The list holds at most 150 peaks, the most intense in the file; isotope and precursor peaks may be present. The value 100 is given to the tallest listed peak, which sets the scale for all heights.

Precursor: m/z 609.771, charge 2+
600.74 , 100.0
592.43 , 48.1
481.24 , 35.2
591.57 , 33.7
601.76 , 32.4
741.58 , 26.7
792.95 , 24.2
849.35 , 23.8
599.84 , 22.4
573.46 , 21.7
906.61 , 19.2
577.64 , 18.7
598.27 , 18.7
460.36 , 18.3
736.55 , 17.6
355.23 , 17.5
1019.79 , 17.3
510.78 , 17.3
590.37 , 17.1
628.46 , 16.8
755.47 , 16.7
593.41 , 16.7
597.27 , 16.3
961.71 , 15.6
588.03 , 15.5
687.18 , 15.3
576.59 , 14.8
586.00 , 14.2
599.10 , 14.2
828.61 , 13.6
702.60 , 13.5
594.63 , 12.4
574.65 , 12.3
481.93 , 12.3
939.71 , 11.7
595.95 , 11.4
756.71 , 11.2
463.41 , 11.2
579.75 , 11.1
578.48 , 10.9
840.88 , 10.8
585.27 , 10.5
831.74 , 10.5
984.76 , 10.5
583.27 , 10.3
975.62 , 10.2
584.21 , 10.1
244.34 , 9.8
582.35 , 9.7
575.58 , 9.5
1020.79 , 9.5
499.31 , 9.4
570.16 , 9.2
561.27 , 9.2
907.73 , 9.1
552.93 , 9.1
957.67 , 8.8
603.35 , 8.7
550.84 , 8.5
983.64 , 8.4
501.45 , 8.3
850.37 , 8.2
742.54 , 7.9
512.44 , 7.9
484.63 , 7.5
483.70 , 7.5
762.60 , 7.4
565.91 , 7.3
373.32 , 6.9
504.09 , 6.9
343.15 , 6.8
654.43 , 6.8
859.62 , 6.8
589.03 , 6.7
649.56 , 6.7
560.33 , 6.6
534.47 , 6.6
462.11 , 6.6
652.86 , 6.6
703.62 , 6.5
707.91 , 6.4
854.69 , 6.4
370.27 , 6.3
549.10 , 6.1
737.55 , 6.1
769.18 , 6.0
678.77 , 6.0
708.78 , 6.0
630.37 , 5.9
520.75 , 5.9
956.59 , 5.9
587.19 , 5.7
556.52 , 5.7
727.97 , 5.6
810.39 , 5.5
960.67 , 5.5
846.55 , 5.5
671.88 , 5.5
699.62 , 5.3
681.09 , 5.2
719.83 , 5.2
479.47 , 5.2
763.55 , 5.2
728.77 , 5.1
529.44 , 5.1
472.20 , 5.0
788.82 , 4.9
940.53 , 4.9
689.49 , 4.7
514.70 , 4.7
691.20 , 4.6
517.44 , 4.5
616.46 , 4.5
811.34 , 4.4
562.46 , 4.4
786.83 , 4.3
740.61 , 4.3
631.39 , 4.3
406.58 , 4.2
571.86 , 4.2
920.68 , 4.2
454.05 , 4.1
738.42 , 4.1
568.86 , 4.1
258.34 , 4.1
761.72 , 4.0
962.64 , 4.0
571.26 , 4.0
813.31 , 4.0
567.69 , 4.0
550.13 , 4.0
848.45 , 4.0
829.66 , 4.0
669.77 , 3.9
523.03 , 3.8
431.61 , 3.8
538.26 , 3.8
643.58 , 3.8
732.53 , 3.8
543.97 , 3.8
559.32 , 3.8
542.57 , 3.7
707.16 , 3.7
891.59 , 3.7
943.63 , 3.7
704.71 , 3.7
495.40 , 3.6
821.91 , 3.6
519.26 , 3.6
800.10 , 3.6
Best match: EEEEELSEPK (99%)
Modifications: none
Monoisotopic mass: 1217.5299 Da
Intensity explained: 12%
Bonds covered: 4 of 9
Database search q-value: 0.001
Measured neutral mass: 1217.527 Da
Order taken from the database: P9-K10
Peaks accounted for:
  244.34 y2
  355.23 y3-H2O
  373.32 y3
  460.36 y4
  499.31 b4-H2O
  573.46 y5
  600.74 precursor-H2O^2

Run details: Organism(s): Selaginella moellendorffii. Co-fractionation mass spectrometry of a native protein extract from the spike moss Selaginella moellendorffii to discover conserved protein complexes. One extract from green tissue was separated by size exclusion chromatography and by a triple-column ion exchange series, and each fraction was analysed by LC-MS/MS. Sample conditions: run type: fraction series; material: green tissue; extract: native protein extract, size exclusion chromatography; fraction: SEC fraction 04. The digesting enzyme was trypsin. Instrument of acquisition: Orbitrap Fusion Lumos. Expect fragment mass errors of up to 0.5 m/z.